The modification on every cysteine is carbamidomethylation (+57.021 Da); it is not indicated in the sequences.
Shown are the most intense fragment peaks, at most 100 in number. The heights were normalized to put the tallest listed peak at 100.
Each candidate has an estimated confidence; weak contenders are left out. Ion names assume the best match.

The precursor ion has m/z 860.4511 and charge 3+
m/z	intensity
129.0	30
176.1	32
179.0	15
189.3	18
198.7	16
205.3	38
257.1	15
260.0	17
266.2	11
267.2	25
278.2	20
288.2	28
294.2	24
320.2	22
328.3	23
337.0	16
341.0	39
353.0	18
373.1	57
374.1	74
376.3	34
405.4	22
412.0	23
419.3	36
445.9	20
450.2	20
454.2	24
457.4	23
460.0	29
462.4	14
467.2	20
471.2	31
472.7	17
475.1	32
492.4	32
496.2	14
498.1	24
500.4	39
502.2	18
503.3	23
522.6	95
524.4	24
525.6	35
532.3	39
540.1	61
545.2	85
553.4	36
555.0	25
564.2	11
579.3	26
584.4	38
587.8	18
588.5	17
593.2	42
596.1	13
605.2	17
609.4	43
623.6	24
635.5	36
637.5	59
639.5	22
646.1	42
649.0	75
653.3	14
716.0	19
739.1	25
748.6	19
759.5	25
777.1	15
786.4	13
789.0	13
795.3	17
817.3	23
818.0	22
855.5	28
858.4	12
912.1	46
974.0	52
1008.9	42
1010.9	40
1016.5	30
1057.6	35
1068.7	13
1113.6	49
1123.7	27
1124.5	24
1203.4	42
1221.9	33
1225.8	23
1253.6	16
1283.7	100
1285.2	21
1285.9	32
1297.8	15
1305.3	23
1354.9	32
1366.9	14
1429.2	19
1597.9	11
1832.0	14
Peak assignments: 288.2 [y2] | 373.1 [b3] | 522.6 [y4] | 635.5 [y5] | 649.0 [b11^2] | 748.6 [y6] | 786.4 [b13^2] | 818.0 [y20^3] | 912.1 [y15^2] | 1008.9 [y8] | 1123.7 [y9] | 1124.5 [y9+i] | 1203.4 [b20^2] | 1225.8 [b10] | 1283.7 [y10] | 1354.9 [y11] | 1832.0 [b15]
Interpretation: KEDRIDVQQLACDPYLLPHIR
Confidence in the match: 99%
Runners-up: none
Chemical formula: C113H183N33O34S
Calculated mass: 2578.3326 Da
Backbone bonds with an ion: 12 of 20
Neutral mass: 2578.331 Da

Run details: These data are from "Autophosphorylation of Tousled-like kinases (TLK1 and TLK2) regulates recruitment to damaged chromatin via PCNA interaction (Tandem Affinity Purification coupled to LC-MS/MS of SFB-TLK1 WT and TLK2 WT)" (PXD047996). The sample is from Homo sapiens. The sample: strain: HEK293T; material: cell lysate, soluble fraction; genotype: overexpression of SFB-tagged TLK2 wild type; treatment: bait SFB-TLK2; time: 24 hours after transfection; medium: DMEM with 10% fetal bovine serum; extract: tandem affinity purification (streptavidin, S-protein). Acquisition was done on Orbitrap Fusion. Expect fragment mass errors of up to 0.5 m/z.